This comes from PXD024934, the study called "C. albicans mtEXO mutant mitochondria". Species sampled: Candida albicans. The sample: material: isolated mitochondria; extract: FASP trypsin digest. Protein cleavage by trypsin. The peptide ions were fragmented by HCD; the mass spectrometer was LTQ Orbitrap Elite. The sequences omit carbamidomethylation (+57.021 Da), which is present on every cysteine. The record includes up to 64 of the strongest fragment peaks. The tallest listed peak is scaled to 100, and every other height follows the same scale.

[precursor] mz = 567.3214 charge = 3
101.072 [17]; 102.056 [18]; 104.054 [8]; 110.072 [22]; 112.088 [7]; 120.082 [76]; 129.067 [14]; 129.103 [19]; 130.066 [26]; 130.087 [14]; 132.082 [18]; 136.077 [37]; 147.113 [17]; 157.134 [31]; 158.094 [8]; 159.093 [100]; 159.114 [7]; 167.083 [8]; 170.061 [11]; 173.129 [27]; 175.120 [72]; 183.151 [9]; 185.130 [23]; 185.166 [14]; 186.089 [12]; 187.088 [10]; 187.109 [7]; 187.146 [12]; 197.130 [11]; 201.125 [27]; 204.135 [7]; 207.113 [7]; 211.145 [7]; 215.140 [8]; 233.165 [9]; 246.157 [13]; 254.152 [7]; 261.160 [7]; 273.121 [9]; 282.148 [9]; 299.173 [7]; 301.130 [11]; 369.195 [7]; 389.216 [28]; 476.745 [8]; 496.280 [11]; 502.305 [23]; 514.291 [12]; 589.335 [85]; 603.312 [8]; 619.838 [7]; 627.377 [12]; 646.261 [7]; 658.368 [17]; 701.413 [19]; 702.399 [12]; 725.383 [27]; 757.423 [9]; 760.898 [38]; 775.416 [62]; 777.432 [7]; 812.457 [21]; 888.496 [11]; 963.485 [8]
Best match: LPTTTLGQIWSLVDR
Chance of being right: 99%
Modified residues: none | Elemental formula: C77H126N20O23 | Calculated mass: 1698.9305 Da | Cleavages seen: 9 of 14 | From protein: Cta3p (CTA3, A0A1D8PF53) | Observed mass: 1698.942 Da
Peak assignments: 159.093 imm. W | 589.335 y(5) | 175.120 y(1) | 775.416 y(6) | 389.216 y(3) | 502.305 y(4) | 812.457 b(8) | 101.072 imm. Q | 514.291 b(5) | 627.377 b(6) | 496.280 b(5)-H2O | 888.496 y(7) | 273.121 y(2)-NH3 | 183.151 a(2) | 158.094 y(1)-NH3 | 299.173 internal-LGQ | 211.145 b(2) | 112.088 imm. R-NH3